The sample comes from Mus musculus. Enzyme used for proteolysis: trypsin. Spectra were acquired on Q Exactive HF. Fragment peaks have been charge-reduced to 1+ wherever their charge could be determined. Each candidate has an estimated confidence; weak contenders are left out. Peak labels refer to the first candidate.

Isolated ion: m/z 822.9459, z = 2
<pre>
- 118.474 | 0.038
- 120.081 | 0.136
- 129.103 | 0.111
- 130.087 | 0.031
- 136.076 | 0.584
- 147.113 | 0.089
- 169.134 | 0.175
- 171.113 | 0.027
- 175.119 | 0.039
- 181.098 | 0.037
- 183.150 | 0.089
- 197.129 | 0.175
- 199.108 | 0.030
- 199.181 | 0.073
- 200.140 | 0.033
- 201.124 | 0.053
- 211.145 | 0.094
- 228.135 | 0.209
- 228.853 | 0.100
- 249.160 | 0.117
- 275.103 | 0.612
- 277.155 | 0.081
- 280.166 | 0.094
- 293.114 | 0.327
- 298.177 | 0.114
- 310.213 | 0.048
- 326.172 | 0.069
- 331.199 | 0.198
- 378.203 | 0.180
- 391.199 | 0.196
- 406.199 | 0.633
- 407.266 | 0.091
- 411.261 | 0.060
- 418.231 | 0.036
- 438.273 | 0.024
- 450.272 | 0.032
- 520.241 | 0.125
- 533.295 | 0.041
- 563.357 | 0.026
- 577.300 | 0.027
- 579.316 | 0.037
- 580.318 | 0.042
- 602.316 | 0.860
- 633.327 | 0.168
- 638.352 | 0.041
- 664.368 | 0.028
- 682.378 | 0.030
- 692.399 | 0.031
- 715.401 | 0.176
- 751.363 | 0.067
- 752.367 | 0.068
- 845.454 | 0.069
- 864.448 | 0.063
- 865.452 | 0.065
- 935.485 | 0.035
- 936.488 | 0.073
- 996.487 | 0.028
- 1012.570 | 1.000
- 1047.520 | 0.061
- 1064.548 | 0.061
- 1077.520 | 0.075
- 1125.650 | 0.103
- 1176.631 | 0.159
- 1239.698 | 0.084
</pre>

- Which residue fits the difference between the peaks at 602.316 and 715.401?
  Taking the difference yields 113.085, in agreement with leucine or isoleucine (L/I), residue mass 113.084.

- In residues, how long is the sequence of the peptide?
  The peptide has 15 residues.

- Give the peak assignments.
  147.113: y1
331.199: y3
418.231: y4
602.316: y6
715.401: y7
1012.570: y10
1125.650: y11
1239.698: y12
293.114: b2
406.199: b3
520.241: b4
633.327: b5
129.103: y1-18
130.087: y1-17
275.103: b2-18
378.203: a3
171.113: int. PT-28
181.098: int. PT-18
183.150: int. LP-28
199.108: int. PT
200.140: int. IN-28
201.124: int. TV
211.145: int. LP
228.135: int. IN
249.160: int. YI-28
277.155: int. YI
280.166: int. PTV-18
298.177: int. PTV
310.213: int. VLP
391.199: int. YIN
411.261: int. LPTV
438.273: int. INLP
136.076: Imm-Y

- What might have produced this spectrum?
  [Acetyl]-SYINLPTVLPSSPSK
Conf.: 99%
Also possible: none found